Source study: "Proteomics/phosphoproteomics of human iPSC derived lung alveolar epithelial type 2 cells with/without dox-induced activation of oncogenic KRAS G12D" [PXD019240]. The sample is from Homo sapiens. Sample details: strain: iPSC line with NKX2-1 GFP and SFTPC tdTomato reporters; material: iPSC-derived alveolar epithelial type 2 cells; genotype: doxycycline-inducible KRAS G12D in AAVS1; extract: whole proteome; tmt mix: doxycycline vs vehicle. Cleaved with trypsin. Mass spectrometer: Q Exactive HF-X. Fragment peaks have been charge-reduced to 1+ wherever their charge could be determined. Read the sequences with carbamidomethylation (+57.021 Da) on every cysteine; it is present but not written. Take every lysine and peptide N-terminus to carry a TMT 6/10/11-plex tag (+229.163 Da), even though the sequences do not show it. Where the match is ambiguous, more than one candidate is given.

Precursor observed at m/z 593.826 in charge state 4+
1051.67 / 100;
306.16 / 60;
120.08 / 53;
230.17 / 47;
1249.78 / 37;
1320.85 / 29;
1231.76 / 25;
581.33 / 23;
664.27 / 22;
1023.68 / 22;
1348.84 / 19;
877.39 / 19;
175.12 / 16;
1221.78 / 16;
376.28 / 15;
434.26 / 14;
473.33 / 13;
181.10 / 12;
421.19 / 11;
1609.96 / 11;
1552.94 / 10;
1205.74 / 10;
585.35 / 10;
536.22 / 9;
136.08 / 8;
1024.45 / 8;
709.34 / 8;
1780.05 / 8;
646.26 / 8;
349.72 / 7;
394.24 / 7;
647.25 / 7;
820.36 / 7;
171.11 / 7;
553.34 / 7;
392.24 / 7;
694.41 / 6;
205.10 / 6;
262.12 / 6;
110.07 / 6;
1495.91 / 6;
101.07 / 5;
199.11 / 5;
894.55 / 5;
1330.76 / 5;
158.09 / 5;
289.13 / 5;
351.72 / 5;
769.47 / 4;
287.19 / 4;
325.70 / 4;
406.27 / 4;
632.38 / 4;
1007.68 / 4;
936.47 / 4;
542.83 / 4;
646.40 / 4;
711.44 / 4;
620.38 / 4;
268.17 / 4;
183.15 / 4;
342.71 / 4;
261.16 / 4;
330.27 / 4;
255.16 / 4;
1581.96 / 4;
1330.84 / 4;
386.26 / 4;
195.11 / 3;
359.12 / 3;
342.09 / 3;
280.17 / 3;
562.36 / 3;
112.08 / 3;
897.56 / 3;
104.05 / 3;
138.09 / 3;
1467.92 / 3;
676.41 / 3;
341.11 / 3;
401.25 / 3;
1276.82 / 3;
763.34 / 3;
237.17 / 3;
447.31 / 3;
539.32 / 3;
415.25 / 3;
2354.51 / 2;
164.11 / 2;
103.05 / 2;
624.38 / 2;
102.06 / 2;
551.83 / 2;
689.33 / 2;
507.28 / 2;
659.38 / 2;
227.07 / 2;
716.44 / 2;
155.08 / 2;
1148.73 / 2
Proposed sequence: GFFIKPTVFGGVQDDMR, 0.99
Molecular formula: C104[13C]8H172N24[15N]2O28S | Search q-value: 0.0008 | From protein: Aldehyde dehydrogenase X, mitochondrial (ALDH1B1, P30837) | Species: Homo sapiens | Measured neutral mass: 2371.275 Da
Fragment ions: 1051.67 (b_5); 306.16 (y_2); 120.08 (imm F); 230.17 (tag ion); 1249.78 (b_7); 1320.85 (a_8); 1231.76 (b_7-H2O); 581.33 (b_3); 664.27 (y_5); 1023.68 (a_5); 1348.84 (b_8); 877.39 (y_8); 175.12 (y_1); 1221.78 (a_7); 434.26 (b_2); 181.10 (int PT-H2O); 421.19 (y_3); 1609.96 (b_11); 1552.94 (b_10); 536.22 (y_4); 1024.45 (y_9); 646.26 (y_5-H2O); 647.25 (y_5-NH3); 820.36 (y_7); 171.11 (int PT-CO); 553.34 (a_3); 694.41 (b_4); 205.10 (int FG); 262.12 (int FGG); 1495.91 (b_9); 101.07 (imm Q); 199.11 (int PT); 158.09 (y_1-NH3); 289.13 (y_2-NH3); 287.19 (b_1); 406.27 (a_2); 261.16 (int FI); 1581.96 (a_11); 1330.84 (b_8-H2O); 359.12 (int QDD); 104.05 (imm M); 1467.92 (a_9); 676.41 (b_4-H2O); 763.34 (y_6); 1148.73 (b_6)